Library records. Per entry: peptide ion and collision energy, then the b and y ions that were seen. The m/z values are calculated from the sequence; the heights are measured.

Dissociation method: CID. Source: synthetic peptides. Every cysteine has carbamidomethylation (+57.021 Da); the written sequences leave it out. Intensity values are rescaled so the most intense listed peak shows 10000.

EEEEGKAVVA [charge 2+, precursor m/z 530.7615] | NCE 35
189.123 (992) y2
244.166 (58) y5^2
259.092 (202) b2
288.192 (24) y3
337.198 (85) y7^2
351.651 (61) b6^2
359.229 (40) y4
387.169 (104) b7^2
388.135 (173) b3
401.719 (427) y8^2
436.703 (529) b8^2
466.240 (717) y9^2
486.238 (10000) b9^2
517.178 (229) b4
544.345 (408) y6
574.199 (142) b5
673.388 (255) y7
773.331 (181) b7
802.430 (253) y8
872.400 (1117) b8
971.468 (84) b9

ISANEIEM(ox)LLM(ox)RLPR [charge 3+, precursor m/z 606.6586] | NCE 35
175.119 (3) y1
201.123 (381) b2
271.182 (27) y4^2
272.160 (92) b3
272.172 (92) y2
344.700 (94) y5^2
385.256 (51) y3
386.203 (96) b4
401.242 (181) y6^2
457.784 (98) y7^2
515.246 (196) b5
531.302 (320) y8^2
541.357 (24) y4
595.823 (979) y9^2
628.330 (68) b6
652.365 (2671) y10^2
688.392 (15) y5
716.886 (1439) y11^2
717.360 (1439) b12^2
757.373 (36) b7
773.902 (2893) b13^2
773.908 (2893) y12^2
801.476 (188) y6
809.426 (10000) y13^2
852.942 (5283) y14^2
904.408 (8) b8
914.560 (6) y7
1017.492 (21) b9
1130.576 (8) b10
1277.612 (4) b11
1433.713 (6) b12

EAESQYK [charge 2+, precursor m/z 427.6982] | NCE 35
147.113 (1854) y1
201.087 (811) b2
263.137 (346) y4^2
310.176 (9131) y2
327.658 (3037) y5^2
330.130 (294) b3
363.177 (796) y6^2
417.162 (520) b4
438.235 (2715) y3
525.267 (10000) y4
545.220 (443) b5
654.309 (2175) y5
708.284 (616) b6
725.346 (532) y6

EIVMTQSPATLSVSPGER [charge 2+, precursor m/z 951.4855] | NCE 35
304.162 (33) y2
342.202 (240) b3
361.183 (154) y3
458.236 (4067) y4
473.243 (364) b4
473.254 (364) y9^2
545.268 (9644) y5
557.299 (111) y11^2
574.291 (529) b5
600.815 (52) y12^2
644.336 (1693) y6
664.844 (48) y13^2
702.349 (1013) b6
715.368 (363) y14^2
731.368 (8765) y7
780.888 (1320) y15^2
789.381 (2537) b7
830.422 (1431) y16^2
844.452 (1921) y8
886.434 (100) b8
945.500 (904) y9
957.471 (173) b9
1016.537 (541) y10
1058.519 (698) b10
1113.590 (10000) y11
1171.603 (4009) b11
1200.622 (6548) y12
1258.635 (812) b12
1328.680 (1847) y13
1357.703 (2754) b13
1429.728 (2380) y14
1444.735 (2710) b14
1541.788 (74) b15
1560.769 (867) y15
1598.809 (79) b16
1659.837 (47) y16
1727.852 (304) b17

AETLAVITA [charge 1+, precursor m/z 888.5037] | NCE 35
302.135 (119) b3
403.255 (21) y4
415.219 (259) b4
474.292 (70) y5
486.256 (766) b5
585.324 (6567) b6
587.376 (282) y6
688.424 (358) y7
698.408 (10000) b7
799.456 (7676) b8
817.467 (39) y8

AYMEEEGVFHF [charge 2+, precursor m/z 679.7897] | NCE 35
235.108 (1113) b2
303.145 (828) y2
366.148 (629) b3
368.177 (521) y6^2
450.214 (2231) y3
495.191 (931) b4
497.219 (1266) y8^2
549.282 (1868) y4
562.740 (3655) y9^2
597.250 (10000) b10^2
606.303 (4155) y5
624.233 (1700) b5
644.271 (1140) y10^2
735.346 (2061) y6
753.276 (1437) b6
810.297 (1009) b7
864.389 (2377) y7
909.366 (1774) b8
993.431 (2426) y8
1056.434 (520) b9
1124.472 (2323) y9
1193.493 (1268) b10
1287.535 (23) y10

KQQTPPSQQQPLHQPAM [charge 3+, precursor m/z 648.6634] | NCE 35
193.113 (11) b3^2
221.095 (112) y2
257.161 (217) b2
292.136 (273) y5^2
292.164 (273) b5^2
318.148 (741) y3
384.206 (85) b7^2
385.219 (201) b3
397.205 (1146) y7^2
446.207 (317) y4
448.235 (385) b8^2
461.234 (432) y8^2
486.267 (2181) b4
512.265 (1266) b9^2
525.263 (342) y9^2
576.294 (3259) b10^2
583.266 (2438) y5
583.320 (2438) b5
589.293 (1686) y10^2
624.820 (439) b11^2
632.809 (1294) y11^2
680.373 (152) b6
681.335 (1271) y12^2
681.362 (1271) b12^2
696.350 (435) y6
729.862 (3567) y13^2
749.892 (1257) b13^2
767.405 (823) b7
780.385 (585) y14^2
793.403 (4607) y7
813.921 (5225) b14^2
844.415 (417) y15^2
862.447 (161) b15^2
895.463 (688) b8
897.966 (10000) b16^2
908.444 (681) y16^2
921.461 (723) y8
1023.522 (327) b9
1049.520 (303) y9
1151.580 (560) b10
1248.633 (7) b11
1264.610 (7) y11

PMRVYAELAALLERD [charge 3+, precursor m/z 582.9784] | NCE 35
210.098 (40) y3^2
229.101 (154) b2
290.146 (284) y2
323.182 (265) y5^2
324.170 (177) b5^2
358.701 (150) y6^2
385.202 (418) b3
394.219 (211) y7^2
419.188 (2416) y3
424.210 (435) b7^2
480.752 (1616) b8^2
484.270 (722) b4
515.282 (557) y9^2
516.271 (10000) b9^2
532.273 (4141) y4
550.801 (1105) y10^2
551.789 (8027) b10^2
608.331 (3411) b11^2
632.333 (191) y11^2
645.357 (1360) y5
647.333 (293) b5
664.873 (2957) b12^2
716.394 (824) y6
718.370 (291) b6
729.395 (1000) b13^2
759.917 (305) y13^2
787.431 (609) y7
807.445 (3096) b14^2
825.438 (97) y14^2
847.413 (302) b7
900.515 (80) y8
960.497 (375) b8
1029.557 (37) y9
1031.534 (363) b9
1102.571 (157) b10
1215.655 (87) b11